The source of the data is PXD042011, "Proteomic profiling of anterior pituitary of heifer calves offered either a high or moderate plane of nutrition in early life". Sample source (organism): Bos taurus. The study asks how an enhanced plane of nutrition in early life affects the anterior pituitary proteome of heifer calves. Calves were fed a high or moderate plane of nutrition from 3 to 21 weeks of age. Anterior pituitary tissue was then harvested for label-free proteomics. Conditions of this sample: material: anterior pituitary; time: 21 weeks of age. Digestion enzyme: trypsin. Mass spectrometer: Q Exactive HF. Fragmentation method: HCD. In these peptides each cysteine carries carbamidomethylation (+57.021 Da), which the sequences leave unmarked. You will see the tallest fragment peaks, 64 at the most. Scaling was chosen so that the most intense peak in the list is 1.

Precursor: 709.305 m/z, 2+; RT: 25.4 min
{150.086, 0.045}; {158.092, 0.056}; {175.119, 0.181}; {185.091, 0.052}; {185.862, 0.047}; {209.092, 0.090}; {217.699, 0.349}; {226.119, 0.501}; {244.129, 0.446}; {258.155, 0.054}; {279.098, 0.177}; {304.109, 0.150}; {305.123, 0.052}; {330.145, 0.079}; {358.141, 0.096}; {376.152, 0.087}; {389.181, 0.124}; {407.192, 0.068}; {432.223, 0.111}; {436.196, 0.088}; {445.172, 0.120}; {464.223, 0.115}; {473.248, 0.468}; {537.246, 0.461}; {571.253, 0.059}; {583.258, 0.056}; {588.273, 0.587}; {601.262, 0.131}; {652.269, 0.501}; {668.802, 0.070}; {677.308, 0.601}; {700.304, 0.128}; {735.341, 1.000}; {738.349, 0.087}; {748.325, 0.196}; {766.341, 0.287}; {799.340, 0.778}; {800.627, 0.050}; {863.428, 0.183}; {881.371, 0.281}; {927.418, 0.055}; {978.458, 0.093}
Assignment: (-17.03)-QTYDKFDTNM(+15.99)R [0.99]
Formula: C60H88N16O22S; Calculated mass: 1416.5980 Da; Intensity explained: 72%; Observed mass: 1416.595 Da; Order not shown by the fragments: Q1-Y3, N9-M10
Peak annotations:
mz,ion
735.341,y6-CH4SO
799.340,y6
677.308,precursor-CH4SO++
588.273,y5-CH4SO
652.269,y5
473.248,y4-CH4SO
537.246,y4
766.341,b6
881.371,b7
748.325,b6-H2O
175.119,y1
601.262,b5-H2O
700.304,precursor-H2O++
464.223,y7++
432.223,y7-CH4SO++
358.141,b3-H2O
978.458,y8-CH4SO
436.196,y3
738.349,a6
376.152,b3
407.192,int YDK
158.092,y1-NH3
258.155,y2-CH4SO
185.091,a2
305.123,y2-NH3